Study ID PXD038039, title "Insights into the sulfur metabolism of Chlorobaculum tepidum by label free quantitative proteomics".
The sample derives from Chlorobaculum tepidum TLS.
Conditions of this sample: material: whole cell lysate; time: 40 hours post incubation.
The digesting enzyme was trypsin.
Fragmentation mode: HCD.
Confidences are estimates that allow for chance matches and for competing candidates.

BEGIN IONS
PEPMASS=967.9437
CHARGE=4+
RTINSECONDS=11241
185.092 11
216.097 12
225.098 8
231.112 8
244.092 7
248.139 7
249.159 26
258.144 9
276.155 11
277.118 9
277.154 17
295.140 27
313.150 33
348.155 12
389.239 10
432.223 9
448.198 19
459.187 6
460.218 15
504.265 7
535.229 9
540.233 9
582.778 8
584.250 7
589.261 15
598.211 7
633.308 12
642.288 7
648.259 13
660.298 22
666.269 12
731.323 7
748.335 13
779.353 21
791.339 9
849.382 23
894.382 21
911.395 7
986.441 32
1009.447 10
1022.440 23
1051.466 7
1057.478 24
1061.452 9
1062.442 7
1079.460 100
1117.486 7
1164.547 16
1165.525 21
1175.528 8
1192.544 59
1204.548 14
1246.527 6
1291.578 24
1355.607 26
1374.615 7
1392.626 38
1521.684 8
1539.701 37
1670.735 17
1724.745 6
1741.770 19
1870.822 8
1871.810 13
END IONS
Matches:
#1 YFHSMLDQGIYLAPSQFEAMFTSFAHTDEDLEK: 99%
Modifications: none
Molecular formula: C176H250N40O55S2
Source protein: Glutamate-1-semialdehyde 2,1-aminomutase (hemL, Q8KAQ7)
Position in protein: 385-417
Protein's organism: Chlorobaculum tepidum
Neutral mass: 3867.746 Da
Explained peaks: {"276.155": "y2", "389.239": "y3", "504.265": "y4", "633.308": "y5", "748.335": "y6", "849.382": "y7", "986.441": "y8", "1057.478": "y9", "1204.548": "y10", "1291.578": "y11", "1392.626": "y12", "1670.735": "y14", "1741.770": "y15", "1870.822": "y16", "1009.447": "y17²⁺", "448.198": "b3", "535.229": "b4", "666.269": "b5", "779.353": "b6", "894.382": "b7", "1022.440": "b8", "1079.460": "b9", "540.233": "b9²⁺", "1192.544": "b10", "1355.607": "b11", "1165.525": "b20²⁺", "258.144": "y2-H2O", "1374.615": "y12-H2O", "1521.684": "y13-H2O", "1724.745": "y15-NH3", "648.259": "b5-H2O", "1061.452": "b9-H2O", "1062.442": "b9-NH3", "1175.528": "b10-NH3", "1051.466": "a9", "1164.547": "a10", "185.092": "internal PS", "216.097": "internal SQ", "225.098": "internal HS", "244.092": "internal DQ", "249.159": "internal IY-CO", "277.118": "internal FE", "277.154": "internal IY", "295.140": "internal PSQ-H2O", "313.150": "internal PSQ", "348.155": "internal FEA", "460.218": "internal PSQF", "589.261": "internal PSQFE", "660.298": "internal PSQFEA", "1871.810": "y16 M+1"}